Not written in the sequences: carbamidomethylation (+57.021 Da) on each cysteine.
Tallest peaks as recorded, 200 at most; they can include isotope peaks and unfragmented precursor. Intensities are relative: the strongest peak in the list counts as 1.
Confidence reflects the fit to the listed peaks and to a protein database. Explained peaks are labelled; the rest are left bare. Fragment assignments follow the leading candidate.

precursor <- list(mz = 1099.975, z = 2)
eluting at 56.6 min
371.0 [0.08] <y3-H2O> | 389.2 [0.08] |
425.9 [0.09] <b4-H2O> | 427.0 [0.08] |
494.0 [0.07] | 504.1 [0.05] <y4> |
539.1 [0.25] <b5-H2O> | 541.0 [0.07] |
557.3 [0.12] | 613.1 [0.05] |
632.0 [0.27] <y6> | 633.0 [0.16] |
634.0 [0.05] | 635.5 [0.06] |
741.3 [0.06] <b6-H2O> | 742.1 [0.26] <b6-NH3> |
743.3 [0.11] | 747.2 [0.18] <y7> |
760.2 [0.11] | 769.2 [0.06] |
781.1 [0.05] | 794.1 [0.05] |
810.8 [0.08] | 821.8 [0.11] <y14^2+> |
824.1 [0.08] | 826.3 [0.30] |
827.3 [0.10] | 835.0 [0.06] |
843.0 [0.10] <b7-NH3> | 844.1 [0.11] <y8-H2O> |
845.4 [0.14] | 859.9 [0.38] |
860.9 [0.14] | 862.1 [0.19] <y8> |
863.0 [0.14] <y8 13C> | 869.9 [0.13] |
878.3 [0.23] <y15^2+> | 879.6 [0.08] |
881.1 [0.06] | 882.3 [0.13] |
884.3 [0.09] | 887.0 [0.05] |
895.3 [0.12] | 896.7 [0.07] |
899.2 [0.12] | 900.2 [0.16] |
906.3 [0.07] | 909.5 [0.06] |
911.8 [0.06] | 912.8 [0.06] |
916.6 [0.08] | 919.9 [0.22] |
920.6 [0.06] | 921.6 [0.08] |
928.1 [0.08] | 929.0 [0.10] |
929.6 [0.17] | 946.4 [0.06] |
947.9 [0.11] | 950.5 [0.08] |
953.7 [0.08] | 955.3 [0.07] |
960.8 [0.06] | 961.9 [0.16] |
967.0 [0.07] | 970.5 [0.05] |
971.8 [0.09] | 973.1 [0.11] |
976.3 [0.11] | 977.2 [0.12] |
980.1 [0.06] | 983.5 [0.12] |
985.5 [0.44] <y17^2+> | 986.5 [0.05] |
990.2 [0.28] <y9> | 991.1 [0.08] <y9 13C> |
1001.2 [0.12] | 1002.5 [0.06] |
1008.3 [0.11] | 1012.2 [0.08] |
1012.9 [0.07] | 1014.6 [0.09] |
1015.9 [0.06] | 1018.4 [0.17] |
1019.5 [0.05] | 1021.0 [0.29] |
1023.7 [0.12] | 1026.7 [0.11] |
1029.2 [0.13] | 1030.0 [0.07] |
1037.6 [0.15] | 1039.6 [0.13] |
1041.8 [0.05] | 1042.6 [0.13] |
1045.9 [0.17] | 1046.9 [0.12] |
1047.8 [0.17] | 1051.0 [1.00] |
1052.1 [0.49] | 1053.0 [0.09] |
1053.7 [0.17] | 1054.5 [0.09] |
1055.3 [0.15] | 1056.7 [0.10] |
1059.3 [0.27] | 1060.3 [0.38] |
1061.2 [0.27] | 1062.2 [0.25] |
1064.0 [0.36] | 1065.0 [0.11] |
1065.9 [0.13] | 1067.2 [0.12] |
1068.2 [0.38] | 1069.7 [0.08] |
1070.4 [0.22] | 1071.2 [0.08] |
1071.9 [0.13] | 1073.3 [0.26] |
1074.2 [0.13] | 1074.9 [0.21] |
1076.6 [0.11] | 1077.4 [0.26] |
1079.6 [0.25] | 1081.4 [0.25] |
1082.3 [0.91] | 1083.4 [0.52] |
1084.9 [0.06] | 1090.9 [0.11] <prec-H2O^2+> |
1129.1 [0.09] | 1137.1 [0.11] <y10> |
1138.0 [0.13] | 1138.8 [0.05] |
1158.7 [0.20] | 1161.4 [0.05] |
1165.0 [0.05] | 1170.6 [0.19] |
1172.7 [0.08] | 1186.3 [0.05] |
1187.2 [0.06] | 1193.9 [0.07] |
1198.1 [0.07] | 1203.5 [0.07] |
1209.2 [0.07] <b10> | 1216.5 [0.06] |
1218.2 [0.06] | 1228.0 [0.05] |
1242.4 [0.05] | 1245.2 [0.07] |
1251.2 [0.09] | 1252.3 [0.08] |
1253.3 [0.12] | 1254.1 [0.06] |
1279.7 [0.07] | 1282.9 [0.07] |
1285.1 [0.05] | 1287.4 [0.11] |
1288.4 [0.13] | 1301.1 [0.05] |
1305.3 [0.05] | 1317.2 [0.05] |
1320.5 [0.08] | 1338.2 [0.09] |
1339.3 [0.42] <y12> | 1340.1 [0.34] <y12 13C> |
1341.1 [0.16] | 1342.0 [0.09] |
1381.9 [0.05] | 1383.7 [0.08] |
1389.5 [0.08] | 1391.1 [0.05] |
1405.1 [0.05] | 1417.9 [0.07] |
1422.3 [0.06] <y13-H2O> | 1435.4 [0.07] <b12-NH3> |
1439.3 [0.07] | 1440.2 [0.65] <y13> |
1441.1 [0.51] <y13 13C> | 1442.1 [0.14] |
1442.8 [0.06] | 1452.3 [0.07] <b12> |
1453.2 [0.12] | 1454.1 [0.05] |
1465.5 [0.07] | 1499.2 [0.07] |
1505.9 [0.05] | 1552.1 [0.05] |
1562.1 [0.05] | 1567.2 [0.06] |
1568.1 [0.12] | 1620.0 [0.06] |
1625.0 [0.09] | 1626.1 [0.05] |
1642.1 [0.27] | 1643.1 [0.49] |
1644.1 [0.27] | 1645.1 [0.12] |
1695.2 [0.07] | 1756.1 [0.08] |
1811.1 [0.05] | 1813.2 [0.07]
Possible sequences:
1) DNLTLW[Oxidation]TSDM[Oxidation]QDDGADEIK 70%

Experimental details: Enzymatic digestion was performed using trypsin. Peptide fragmentation: CID. The fragment scans are low resolution (about ±0.5 m/z).